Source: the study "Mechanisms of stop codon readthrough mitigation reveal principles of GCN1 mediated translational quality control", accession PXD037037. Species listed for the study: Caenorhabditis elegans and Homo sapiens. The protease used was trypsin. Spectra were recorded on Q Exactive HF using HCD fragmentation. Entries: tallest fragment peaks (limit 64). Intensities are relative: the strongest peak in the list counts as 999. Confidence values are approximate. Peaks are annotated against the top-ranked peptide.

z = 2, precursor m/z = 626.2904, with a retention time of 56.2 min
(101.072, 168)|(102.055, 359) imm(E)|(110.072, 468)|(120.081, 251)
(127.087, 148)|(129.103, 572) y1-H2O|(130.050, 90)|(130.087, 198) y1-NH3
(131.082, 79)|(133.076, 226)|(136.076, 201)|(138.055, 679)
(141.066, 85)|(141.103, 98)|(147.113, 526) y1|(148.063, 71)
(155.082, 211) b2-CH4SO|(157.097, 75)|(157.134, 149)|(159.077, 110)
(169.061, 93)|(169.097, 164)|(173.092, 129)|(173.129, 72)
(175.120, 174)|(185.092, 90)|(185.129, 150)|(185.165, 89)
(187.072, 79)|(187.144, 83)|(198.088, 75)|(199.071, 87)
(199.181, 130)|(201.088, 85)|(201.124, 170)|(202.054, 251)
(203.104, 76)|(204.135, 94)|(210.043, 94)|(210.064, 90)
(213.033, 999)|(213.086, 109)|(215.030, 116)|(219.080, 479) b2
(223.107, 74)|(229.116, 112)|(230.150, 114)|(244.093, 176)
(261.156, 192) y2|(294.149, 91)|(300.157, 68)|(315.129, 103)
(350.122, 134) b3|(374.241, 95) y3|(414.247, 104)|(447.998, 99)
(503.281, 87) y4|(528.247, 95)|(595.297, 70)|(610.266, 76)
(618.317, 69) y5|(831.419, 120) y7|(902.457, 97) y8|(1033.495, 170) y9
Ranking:
1. AM(ox)MANVDELNK (0.99)
PTMs: oxidation on M2 | Elemental formula: C50H86N14O19S2 | Mass error: +2.2 ppm | Backbone bonds with an ion: 8 of 10 | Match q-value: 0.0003 | Organism: Caenorhabditis elegans | Observed mass: 1250.566 Da